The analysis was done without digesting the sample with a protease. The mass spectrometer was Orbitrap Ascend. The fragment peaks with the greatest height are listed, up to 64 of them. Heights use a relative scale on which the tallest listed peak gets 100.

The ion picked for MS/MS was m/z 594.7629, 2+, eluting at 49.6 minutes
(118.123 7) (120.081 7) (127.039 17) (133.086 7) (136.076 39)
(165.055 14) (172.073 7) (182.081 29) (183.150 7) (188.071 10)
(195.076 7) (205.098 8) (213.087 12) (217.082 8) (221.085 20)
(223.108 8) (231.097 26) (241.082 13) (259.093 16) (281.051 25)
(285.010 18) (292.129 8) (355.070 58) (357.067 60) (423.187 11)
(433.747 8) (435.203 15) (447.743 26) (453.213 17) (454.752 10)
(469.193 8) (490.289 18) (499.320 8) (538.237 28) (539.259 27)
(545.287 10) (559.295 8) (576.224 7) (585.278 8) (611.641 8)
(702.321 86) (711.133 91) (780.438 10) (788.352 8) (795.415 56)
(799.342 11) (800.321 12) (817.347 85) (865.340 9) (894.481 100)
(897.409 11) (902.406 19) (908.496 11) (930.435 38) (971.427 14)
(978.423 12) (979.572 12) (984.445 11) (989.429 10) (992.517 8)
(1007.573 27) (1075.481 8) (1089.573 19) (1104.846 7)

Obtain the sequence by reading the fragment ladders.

Precursor: m/z 594.7629; charge: 2+; neutral mass: 1187.511 Da.

Reading the y ions from the C-terminus, with water plus a proton (19.018) as the start:
y1 182.081: +163.063 = Y
y? 539.259: +357.178 = an unassigned stretch
y? 702.321: +163.062 = Y
y? 817.347: +115.026 = D
y? 930.435: +113.088 = L/I
Between the last y ion and the whole peptide (MH+): 258.08 = a gap consistent with E + E

Together the steps give [gap 258.08]LDY[gap 357.178]Y, with each open stretch written as its mass. L = Leu or Ile.

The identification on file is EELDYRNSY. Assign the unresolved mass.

258.08 Da is EE, whose residues add up to 258.085.
357.178 Da is RNS, whose residues add up to 357.176.
Total: 1187.509 Da calculated, 1187.511 Da from the precursor.

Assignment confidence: 99%
Assigned peaks:
136.076	Y immonium
182.081	y1
231.097	a2
241.082	b2-18
259.093	b2
435.203	internal DYR
469.193	b4-18
539.259	y4
702.321	y5
788.352	b6-18
799.342	y6-18
800.321	y6-17
817.347	y6
902.406	b7-18
930.435	y7
989.429	b8-18
Likely interfering peptide: VPIREQGNIY, 2+, precursor 594.82. Ions: b7 780.438, b8 894.481, y8 992.517, y9 1089.573